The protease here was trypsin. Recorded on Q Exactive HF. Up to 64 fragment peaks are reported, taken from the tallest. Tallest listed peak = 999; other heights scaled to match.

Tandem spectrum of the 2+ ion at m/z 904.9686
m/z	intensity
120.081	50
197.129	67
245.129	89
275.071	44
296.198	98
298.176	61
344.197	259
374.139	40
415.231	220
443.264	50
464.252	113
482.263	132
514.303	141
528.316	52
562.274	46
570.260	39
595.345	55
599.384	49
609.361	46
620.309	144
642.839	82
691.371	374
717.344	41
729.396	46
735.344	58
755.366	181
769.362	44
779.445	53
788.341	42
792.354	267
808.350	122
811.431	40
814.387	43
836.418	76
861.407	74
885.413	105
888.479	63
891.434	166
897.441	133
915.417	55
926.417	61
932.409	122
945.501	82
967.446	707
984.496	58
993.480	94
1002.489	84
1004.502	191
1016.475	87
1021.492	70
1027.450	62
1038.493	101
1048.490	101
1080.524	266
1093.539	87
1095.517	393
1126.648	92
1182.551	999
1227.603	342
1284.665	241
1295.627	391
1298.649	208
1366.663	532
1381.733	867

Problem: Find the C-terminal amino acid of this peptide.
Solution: K, that is, lysine.

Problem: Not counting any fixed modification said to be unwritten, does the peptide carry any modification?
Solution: No reportable modification.

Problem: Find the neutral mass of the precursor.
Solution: 1807.923 Da, found by subtracting 1.00728 from the m/z and multiplying the difference by 2.

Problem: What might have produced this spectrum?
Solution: VPFVAISGFVGDNMVEK - 99%

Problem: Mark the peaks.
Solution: Imm-F (120.08), b2+ (197.13), b3+ (344.20), b4+ (443.26), b5+ (514.30), int. PFVAI (528.32), y5+ (620.31), y6+ (735.34), y7+ (792.35), y8+ (891.43), y9+ (1038.49), y10+ (1095.52), y11+ (1182.55), y12+ (1295.63), y13+ (1366.66)

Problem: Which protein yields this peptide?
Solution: Elongation factor 1-alpha (BN1205_013060, A0A0F7US18, Toxoplasma gondii), residues 186 to 202.

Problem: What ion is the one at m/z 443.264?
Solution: At m/z 443.264 the ion is b4+, which denotes the first 4 residues (VPFV), charge 1+.